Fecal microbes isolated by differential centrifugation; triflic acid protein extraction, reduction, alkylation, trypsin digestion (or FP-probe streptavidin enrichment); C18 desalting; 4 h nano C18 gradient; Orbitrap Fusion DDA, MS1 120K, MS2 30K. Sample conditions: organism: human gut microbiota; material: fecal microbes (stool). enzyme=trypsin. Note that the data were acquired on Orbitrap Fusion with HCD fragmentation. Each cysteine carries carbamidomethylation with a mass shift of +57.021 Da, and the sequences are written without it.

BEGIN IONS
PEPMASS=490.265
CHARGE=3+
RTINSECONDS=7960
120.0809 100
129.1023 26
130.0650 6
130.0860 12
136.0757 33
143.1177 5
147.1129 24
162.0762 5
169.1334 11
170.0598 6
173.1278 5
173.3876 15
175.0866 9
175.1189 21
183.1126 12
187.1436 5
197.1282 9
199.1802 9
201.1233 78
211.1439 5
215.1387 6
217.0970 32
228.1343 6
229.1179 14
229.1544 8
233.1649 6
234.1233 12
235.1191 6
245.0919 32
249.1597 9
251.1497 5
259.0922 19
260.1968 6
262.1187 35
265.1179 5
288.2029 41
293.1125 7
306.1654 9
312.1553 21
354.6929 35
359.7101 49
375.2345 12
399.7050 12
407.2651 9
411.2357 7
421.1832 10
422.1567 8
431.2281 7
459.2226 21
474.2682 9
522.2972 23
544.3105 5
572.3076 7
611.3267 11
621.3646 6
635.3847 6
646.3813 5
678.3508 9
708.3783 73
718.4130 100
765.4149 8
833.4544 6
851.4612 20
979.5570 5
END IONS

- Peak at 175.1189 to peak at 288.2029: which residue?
  The gap amounts to 113.0840; the matching residue is leucine or isoleucine (L/I) at residue mass 113.0841.

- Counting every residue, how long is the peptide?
  Length: 12 residues.

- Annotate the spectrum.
    175.1189 y1 +R
  288.2029 y2 +L
  375.2345 y3 +S
  635.3847 y5 +LF
  851.4612 y7 +SE
  979.5570 y8 +K
  678.3508 y11++ +NDF
  228.1343 b2 +LN
  833.4544 y7-H2O
  120.0809 F immonium

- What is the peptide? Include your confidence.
  LNDFKSELFSLR 0.99

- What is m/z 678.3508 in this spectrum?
  Ion y11++ is the peak at m/z 678.3508: the last 11 residues (NDFKSELFSLR), charge 2+.

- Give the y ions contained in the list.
  y1, y2, y3, y5, y7, y8 and y11.

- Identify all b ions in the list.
  b2.

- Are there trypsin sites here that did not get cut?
  It contains 1, located after K5.